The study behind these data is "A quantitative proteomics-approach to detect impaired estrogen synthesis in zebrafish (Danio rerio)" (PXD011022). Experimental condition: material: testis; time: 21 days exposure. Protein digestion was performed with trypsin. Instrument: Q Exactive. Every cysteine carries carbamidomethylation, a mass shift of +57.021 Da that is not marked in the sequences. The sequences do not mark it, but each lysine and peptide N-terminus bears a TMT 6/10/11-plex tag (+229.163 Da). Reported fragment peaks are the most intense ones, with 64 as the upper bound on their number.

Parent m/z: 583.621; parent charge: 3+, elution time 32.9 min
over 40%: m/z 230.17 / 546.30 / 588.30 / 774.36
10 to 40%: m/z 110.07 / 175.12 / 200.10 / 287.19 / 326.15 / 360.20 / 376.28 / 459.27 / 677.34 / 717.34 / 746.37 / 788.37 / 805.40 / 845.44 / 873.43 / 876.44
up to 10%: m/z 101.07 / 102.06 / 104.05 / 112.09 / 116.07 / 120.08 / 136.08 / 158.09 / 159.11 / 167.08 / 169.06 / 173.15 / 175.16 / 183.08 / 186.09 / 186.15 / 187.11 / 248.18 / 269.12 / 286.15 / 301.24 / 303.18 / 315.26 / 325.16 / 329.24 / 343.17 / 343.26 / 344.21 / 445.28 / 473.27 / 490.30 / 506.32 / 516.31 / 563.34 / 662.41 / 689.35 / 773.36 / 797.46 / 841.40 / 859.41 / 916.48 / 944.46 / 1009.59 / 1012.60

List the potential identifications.
GWDEGVAQMSVGQR
Confidence: 0.99

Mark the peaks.
imm Q	101.07
imm E	102.06
imm M	104.05
imm R-NH3	112.09
y(1)-NH3	158.09
int(SV-CO)	159.11
y(1)	175.12
int(GQ)	186.09
int(SV)	187.11
int(AQ)	200.10
intact tag	230.17
y(2)-NH3	286.15
b(1)	287.19
y(2)	303.18
y(3)-NH3	343.17
y(3)	360.20
a(2)	445.28
y(4)	459.27
b(2)	473.27
y(5)	546.30
b(3)	588.30
y(6)	677.34
a(4)	689.35
b(4)	717.34
a(5)	746.37
b(5)	774.36
y(7)-NH3	788.37
y(7)	805.40
a(6)	845.44
y(8)-NH3	859.41
b(6)	873.43
y(8)	876.44
a(7)	916.48
b(7)	944.46

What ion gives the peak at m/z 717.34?
Assignment for m/z 717.34: b(4), i.e. the first 4 residues (GWDE), charge 1+.

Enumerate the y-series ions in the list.
y1, y2, y3, y4, y5, y6, y7 and y8.

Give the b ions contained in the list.
b1, b2, b3, b4, b5, b6 and b7.

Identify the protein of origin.
peptidylprolyl isomerase (fkbp1aa, Q6PBJ8), residues 59 to 72.